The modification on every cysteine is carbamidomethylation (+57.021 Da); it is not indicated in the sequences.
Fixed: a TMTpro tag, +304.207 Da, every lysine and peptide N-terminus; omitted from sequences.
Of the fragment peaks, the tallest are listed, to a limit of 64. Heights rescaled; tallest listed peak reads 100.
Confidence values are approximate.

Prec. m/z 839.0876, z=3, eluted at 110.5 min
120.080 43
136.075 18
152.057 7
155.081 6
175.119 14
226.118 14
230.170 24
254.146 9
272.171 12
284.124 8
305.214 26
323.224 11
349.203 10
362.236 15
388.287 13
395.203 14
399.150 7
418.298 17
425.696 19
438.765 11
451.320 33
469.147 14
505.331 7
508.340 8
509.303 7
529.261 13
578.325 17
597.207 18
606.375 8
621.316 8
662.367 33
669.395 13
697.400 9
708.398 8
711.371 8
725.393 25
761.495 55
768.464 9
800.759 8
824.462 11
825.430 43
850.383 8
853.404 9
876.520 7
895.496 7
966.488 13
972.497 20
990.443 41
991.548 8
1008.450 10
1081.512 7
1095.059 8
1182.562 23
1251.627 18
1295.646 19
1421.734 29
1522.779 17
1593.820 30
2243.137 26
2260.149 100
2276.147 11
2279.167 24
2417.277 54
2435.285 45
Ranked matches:
1) GGSDNDASLVITDLTLEDYGR [0.99]
Molecular formula: C100[13C]7H172N26[15N]2O41 | Precursor mass error: -0.0 ppm | Bond coverage: 11 of 20 | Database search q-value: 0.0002 | From protein: Hyaluronan and proteoglycan link protein 1 (Hapln1, Q9QUP5) | Measured neutral mass: 2514.241 Da | Stretches of unproven order: G2-D4, N5-D6, A7-S8, L9-V10, T15-D18, Y19-G20
Marked peaks: imm. Y at 136.08, y1 at 175.12, tag ion at 305.21, b1 at 362.24, y3 at 395.20, b4 at 621.32, b6 at 850.38, y7 at 853.40, y8 at 966.49, b8-H2O at 990.44, b8 at 1008.45, y9 at 1081.51, y10 at 1182.56, y11 at 1295.65

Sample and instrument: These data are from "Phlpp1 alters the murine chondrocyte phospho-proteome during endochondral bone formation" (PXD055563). Species: Mus musculus. Conditions of this sample: material: chondrocytes; extract: phosphopeptide enriched (Fe-NTA); fraction: 03. enzyme=trypsin. The mass spectrometer was Orbitrap Fusion Lumos.